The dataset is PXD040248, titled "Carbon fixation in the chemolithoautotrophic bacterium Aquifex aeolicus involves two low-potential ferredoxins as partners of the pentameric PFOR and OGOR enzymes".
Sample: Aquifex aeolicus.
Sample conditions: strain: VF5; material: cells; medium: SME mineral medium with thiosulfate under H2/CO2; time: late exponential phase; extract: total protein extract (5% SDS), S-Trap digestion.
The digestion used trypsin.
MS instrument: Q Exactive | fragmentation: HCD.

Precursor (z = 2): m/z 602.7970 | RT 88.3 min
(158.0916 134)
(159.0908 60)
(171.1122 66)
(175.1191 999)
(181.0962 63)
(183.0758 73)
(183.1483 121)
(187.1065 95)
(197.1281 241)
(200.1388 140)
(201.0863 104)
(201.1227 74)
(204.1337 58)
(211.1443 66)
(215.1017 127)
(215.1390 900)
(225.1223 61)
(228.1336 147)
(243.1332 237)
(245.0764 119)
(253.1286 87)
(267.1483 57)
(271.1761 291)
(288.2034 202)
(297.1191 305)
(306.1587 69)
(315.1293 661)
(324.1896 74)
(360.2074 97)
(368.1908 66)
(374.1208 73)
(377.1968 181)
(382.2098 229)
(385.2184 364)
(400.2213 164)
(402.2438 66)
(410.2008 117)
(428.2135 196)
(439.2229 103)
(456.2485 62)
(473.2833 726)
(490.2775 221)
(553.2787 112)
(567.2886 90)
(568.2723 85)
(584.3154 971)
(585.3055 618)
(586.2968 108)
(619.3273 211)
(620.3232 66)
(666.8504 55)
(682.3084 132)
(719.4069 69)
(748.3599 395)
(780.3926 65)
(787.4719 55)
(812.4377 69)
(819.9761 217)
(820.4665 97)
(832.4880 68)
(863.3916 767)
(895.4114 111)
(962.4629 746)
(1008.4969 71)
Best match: EIVDEEIAMR
Match probability: 99%
Mods: none | Elemental formula: C50H85N13O19S | Theoretical neutral mass: 1203.5805 Da | Precursor mass error: -0.9 ppm | Bond coverage: 8 of 9 | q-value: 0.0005 | Protein: Carbon monoxide dehydrogenase (aq_1192, O67252) | Position in protein: 33-42 | Protein's organism: Aquifex aeolicus | Peptide ends: one end was not made by the enzyme
Assignments:
  158.0916 y1-NH3
  175.1191 y1
  215.1390 a2
  225.1223 b2-H2O
  243.1332 b2
  306.1587 y2
  324.1896 b3-H2O
  374.1208 internal DEE
  377.1968 y3
  439.2229 b4-H2O
  490.2775 y4
  619.3273 y5
  748.3599 y6
  863.3916 y7
  962.4629 y8